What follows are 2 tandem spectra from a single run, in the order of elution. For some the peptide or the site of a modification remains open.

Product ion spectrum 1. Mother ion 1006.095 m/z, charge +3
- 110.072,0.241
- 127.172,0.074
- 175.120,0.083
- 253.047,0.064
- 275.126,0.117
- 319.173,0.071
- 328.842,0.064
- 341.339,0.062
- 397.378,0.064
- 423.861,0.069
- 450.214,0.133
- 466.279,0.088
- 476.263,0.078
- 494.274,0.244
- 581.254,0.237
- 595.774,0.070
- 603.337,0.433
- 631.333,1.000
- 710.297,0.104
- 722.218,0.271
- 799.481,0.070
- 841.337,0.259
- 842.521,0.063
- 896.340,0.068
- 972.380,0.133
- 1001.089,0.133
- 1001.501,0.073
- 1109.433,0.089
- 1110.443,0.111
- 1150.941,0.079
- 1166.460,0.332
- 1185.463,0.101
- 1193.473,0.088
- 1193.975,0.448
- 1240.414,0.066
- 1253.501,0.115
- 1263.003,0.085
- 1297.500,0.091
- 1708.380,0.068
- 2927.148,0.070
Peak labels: 175.12 y1, 319.17 y3, 450.21 y4, 581.25 y5, 710.30 y6, 841.34 y7, 972.38 y8, 1109.43 y9, 1166.46 y10, 1297.50 y11, 1193.47 y22(2+), 494.27 b5, 631.33 b6, 1001.50 b10, 1253.50 y23-NH3(2+), 476.26 b5-H2O, 466.28 a5, 603.34 a6, 275.13 internal HH, 110.07 Imm-H, 1110.44 y9+i
Candidate: AALTHHPAAMSNGNMNTMGHMMEMMGSR
P(correct): 90%
Close rivals: none in contention
Mods: none; Matched intensity: 67%; Protein: Cyclic AMP-responsive element-binding protein 5 (CREB5, Q02930)

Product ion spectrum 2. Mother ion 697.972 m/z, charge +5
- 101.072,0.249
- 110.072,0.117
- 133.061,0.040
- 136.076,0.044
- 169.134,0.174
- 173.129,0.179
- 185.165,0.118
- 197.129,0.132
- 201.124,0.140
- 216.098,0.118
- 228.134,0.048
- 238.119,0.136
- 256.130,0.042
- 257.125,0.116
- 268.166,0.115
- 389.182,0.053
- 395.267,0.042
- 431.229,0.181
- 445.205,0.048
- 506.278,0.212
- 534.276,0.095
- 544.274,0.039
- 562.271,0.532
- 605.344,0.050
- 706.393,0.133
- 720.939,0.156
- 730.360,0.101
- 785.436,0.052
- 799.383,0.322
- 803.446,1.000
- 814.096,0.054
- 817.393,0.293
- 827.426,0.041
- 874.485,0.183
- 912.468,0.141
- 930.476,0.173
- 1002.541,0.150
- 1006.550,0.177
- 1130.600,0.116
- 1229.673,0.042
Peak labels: 506.28 y4, 605.34 y5, 706.39 y6, 803.45 y7, 874.49 y8, 1002.54 y9, 1229.67 y11, 1006.55 y19(2+), 197.13 b2, 268.17 b3, 431.23 b4, 562.27 b5, 730.36 b7, 817.39 b8, 930.48 b9, 1130.60 b11, 785.44 y7-H2O, 799.38 b8-H2O, 912.47 b9-H2O, 169.13 a2, 534.28 a5, 173.13 internal SI-CO, 201.12 internal SI, 216.10 internal SQ, 228.13 internal VQ, 238.12 internal PAS-H2O, 256.13 internal PAS, 257.13 internal QQ, 445.21 internal TSQQ, 101.07 Imm-Q, 110.07 Imm-H, 136.08 Imm-Y
Candidate: PVAYMPASIVTSQQPAGHAIHVVQQAPTVTMVR as its M+1 isotope
P(correct): 80%
Close rivals: PVAYMPASIVTSQ[Deamidated]QPAGHAIHVVQQAPTVTMVR 5%; PVAYMPASIVTSQQ[Deamidated]PAGHAIHVVQQAPTVTMVR 5%
Protein: Forkhead box protein K1 (FOXK1, P85037)

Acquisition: The material is from Homo sapiens. U2OS cells expressing lysine-deficient tagged SUMO; SUMO conjugates purified, digested, SUMO-modified peptides enriched and analysed unfractionated and in fractions by nanoLC-MS/MS on a Q Exactive HF. The sample: strain: U2OS; material: cells; method: Q Exactive HF; fraction: F4. Peptides were produced with trypsin as the protease. Ions fragmented via HCD.